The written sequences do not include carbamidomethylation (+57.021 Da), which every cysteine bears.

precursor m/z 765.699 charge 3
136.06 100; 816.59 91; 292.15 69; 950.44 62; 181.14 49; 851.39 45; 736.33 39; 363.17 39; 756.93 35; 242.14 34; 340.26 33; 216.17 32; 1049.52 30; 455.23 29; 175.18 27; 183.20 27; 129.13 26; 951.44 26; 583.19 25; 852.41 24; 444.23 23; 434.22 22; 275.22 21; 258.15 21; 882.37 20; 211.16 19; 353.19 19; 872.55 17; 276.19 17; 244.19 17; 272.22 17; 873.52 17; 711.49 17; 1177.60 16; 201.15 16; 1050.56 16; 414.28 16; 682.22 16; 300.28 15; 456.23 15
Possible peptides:
- YQAAVMPLEDGAVVDANGHAQ[Ammonia-loss]R: low
- YQAAVMPLEDGAVVDAN[Ammonia-loss]GHAQR: very low
These differ only in where the modification sits.
Neutral mass: 2294.075 Da
Peaks accounted for, taking the likeliest candidate:
| m/z | ion |
|---|---|
| 136.06 | imm(Y) |
| 175.18 | y1 |
| 292.15 | b2 |
| 363.17 | b3 |
| 434.22 | b4 |
| 711.49 | y14++ |
| 736.33 | y7 |
| 816.59 | y16++ |
| 851.39 | y8 |
| 852.41 | y8 13C |
| 882.37 | y17++ |
| 950.44 | y9 |
| 951.44 | y9 13C |
| 1049.52 | y10 |
| 1050.56 | y10 13C |
| 1177.60 | y12 |

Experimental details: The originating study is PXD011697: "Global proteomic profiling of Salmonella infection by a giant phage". The sample derives from Salmonella phage SPN3US. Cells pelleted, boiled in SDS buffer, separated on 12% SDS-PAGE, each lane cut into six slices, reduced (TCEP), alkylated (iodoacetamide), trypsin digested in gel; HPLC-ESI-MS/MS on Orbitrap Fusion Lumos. The sample: material: cells; medium: M9CA medium with glucose. enzyme=trypsin. Analysis was carried out on Orbitrap Fusion Lumos. Fragment masses are of low resolution, good to about 0.5 m/z.